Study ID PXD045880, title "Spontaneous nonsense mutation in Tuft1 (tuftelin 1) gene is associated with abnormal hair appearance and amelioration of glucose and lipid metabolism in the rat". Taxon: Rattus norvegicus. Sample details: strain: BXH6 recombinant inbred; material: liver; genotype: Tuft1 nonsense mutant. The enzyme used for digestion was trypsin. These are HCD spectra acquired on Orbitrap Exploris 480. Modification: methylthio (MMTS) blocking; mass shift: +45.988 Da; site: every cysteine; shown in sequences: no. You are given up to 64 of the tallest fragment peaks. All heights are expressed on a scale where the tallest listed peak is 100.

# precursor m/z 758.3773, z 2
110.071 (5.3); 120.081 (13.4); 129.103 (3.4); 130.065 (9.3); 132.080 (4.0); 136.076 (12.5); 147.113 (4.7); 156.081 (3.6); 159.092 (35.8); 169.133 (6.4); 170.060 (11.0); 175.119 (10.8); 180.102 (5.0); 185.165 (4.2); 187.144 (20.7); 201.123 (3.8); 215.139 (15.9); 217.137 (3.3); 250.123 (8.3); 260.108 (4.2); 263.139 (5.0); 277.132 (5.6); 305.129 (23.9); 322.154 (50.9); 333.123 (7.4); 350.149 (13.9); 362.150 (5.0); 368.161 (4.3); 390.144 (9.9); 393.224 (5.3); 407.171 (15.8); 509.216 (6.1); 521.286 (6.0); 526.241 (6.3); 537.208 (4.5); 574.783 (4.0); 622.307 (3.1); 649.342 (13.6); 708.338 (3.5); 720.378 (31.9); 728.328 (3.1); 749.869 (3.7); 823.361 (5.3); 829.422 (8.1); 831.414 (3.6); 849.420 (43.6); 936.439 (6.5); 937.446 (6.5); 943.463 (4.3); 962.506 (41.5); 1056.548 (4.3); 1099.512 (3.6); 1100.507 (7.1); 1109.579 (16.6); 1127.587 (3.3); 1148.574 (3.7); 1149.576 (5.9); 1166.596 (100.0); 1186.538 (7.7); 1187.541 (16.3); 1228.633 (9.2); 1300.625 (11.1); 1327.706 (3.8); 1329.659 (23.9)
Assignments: 175.12 is y1 +R | 393.22 is y3 +AF | 521.29 is y4 +Q | 649.34 is y5 +Q | 720.38 is y6 +A | 849.42 is y7 +E | 962.51 is y8 +L | 1109.58 is y9 +F | 1166.60 is y10 +G | 1329.66 is y11 +Y | 350.15 is b2 +WY | 407.17 is b3 +G | 831.41 is y7-H2O | 1149.58 is y10-NH3 | 322.15 is a2 | 368.16 is internal YGF | 120.08 is F immonium | 136.08 is Y immonium | 159.09 is W immonium
ID: WYGFLEAQQAFR (confidence 99%)
Chemical formula: C73H98N18O18
Precursor mass error: +6.2 ppm
Backbone bonds with an ion: 10 of 11
Precursor neutral mass: 1514.740 Da
Likely also present: TIISYIDEQFER (2+), giving 215.14 is b2 | 823.36 is y6 | 936.44 is y7 | 1099.51 is y8 | 1186.54 is y9